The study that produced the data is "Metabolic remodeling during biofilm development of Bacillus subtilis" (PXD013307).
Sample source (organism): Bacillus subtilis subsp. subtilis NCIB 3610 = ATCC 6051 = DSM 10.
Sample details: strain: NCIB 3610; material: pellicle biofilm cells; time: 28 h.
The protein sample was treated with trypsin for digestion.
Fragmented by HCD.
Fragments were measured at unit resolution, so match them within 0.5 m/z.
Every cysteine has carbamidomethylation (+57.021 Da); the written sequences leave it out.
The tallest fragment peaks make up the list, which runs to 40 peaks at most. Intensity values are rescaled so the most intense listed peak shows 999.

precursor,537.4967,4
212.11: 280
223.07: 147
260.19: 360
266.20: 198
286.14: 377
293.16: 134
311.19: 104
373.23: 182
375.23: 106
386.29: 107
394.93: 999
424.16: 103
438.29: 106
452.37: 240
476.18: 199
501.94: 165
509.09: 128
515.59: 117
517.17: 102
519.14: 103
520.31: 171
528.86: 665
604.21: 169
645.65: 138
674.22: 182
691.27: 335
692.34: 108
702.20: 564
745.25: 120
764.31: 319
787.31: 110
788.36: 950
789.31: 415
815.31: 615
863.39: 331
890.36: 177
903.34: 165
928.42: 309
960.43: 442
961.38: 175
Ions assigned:
520.31,y8++
645.65,y10++ +SY
702.20,y11++ +I
745.25,b6
373.23,b6++
260.19,y2-H2O
Call: YHSNNEISYYNFLHSMK (90%)
Molecular formula: C97H135N25O29S; Mass error: -0.1 ppm; Share of listed intensity explained: 14%; Bond coverage: 3 of 16; Order not fixed by the main ion series: Y1-E6, S8-Y9, Y10-K17